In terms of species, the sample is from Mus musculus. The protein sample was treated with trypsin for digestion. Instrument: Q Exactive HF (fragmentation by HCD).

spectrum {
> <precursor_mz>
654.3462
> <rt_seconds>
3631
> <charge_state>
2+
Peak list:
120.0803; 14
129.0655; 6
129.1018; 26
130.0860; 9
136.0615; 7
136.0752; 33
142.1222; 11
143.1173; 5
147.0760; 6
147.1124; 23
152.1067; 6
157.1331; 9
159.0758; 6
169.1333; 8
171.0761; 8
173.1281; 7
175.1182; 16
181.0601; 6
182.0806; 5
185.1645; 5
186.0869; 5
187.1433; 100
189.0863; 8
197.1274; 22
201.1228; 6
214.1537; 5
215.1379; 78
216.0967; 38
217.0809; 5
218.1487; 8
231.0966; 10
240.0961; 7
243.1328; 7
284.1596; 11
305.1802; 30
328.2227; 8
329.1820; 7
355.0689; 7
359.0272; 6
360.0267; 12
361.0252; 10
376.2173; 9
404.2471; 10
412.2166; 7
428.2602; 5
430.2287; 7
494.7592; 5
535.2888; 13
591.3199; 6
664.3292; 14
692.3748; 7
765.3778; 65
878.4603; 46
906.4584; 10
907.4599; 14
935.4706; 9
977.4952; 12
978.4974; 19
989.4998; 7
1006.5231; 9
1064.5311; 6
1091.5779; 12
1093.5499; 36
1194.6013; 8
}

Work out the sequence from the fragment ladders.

Charge 2+ and m/z 654.3462 put the neutral mass of the precursor at 1306.678 Da.

y series read C-terminus first; origin at water plus a proton (19.018):
y1 147.1124: +128.0946 = K
y2 218.1487: +71.0363 = A
y3 305.1802: +87.0315 = S
y4 404.2471: +99.0669 = V
y5 535.2888: +131.0417 = M
y6 664.3292: +129.0404 = E
y7 765.3778: +101.0486 = T
y8 878.4603: +113.0825 = L/I
y9 1006.5231: +128.0628 = Q
y10 1093.5499: +87.0268 = S
y11 1194.6013: +101.0514 = T
Whole peptide (MH+) minus the last y ion: 113.08 = L/I

b ions in order from the N-terminus, measured from a proton (1.007):
b2 215.1379: +214.1306 = tentatively L/I + T, order unknown
b4 430.2287: +215.0908 = tentatively N + T, or Q + S, order unknown

Peptide match LTSQITEMVSAK; calc. mass 1306.680 Da. The steps do not tell L from I, so the letters chosen there are not shown by the ladders.

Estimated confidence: almost certain, 99%
Peaks accounted for:
a_2	187.1433
b_2	215.1379
y_7	765.3778
y_8	878.4603
SQ internal	216.0967
y_10	1093.5499
y_3	305.1802
y_1-18	129.1018
y_1	147.1124
b_2-18	197.1274
y_6	664.3292
y_5	535.2888
b_3-18	284.1596
y_4	404.2471
TE internal	231.0966
y_1-17	130.0860
y_9	1006.5231
TS internal	189.0863
y_11	1194.6013
y_2	218.1487
TS-18 internal	171.0761
b_4	430.2287
y_9-17	989.4998
SQI internal	329.1820
b_4-18	412.2166
y_2-17	201.1228
SA internal	159.0758
y_9-18^2	494.7592